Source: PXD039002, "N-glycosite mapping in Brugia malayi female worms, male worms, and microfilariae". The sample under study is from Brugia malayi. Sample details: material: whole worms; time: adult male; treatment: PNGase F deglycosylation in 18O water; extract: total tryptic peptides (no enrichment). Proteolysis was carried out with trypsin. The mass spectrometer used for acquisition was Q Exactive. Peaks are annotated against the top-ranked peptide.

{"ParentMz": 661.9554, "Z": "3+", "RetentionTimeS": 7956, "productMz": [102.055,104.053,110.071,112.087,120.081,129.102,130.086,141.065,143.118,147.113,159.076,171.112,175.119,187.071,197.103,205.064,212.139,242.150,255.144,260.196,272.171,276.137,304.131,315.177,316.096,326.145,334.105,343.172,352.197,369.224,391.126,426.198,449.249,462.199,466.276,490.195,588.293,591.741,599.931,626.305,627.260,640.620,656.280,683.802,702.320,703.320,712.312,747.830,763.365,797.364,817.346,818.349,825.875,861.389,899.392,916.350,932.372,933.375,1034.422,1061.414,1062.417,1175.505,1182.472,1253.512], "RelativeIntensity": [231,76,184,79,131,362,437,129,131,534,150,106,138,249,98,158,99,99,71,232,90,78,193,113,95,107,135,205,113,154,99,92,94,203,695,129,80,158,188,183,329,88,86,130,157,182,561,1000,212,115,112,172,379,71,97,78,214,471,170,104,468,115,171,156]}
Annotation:
175.119 y1 +R
272.171 y2 +P
369.224 y3 +P
466.276 y4 +P
626.305 y5 +C(cam)
763.365 y6 +H
1182.472 y10
591.741 y10²⁺
1253.512 y11 +A
627.260 y11²⁺
683.802 y12²⁺ +I
712.312 y13²⁺ +G
747.830 y14²⁺ +A
797.364 y15²⁺ +V
825.875 y16²⁺ +G
899.392 y17²⁺ +M(ox)
599.931 y17³⁺
187.071 b2 +GE
334.105 b3 +M(ox)
391.126 b4 +G
490.195 b5 +V
255.144 y2-NH3
352.197 y3-NH3
449.249 y4-NH3
316.096 b3-H2O
426.198 b5-CH4SO
159.076 a2
462.199 a5
640.620 p-CH4SO³⁺
656.280 p-NH3³⁺
143.118 int. VA-CO
171.112 int. VA
205.064 int. M(ox)G
242.150 int. AGI
304.131 int. M(ox)GV
102.055 immonium E
104.053 immonium M
110.071 immonium H
112.087 immonium R-NH3
Candidate: GEM(ox)GVAGIAGSC(cam)DHC(cam)PPPR 99%
Modifications: oxidation on M3, carbamidomethylation on C12 and carbamidomethylation on C15; Calculated mass: 1982.8397 Da; Share of listed intensity explained: 61%; Organism: Brugia malayi; Precursor neutral mass: 1982.844 Da
Another precursor seems to contribute: RGEPFDDDEIK [z=2] - y1 147.113, y2 260.196, b3 343.172, b6 702.320, b7 817.346, b8 932.372, b9 1061.414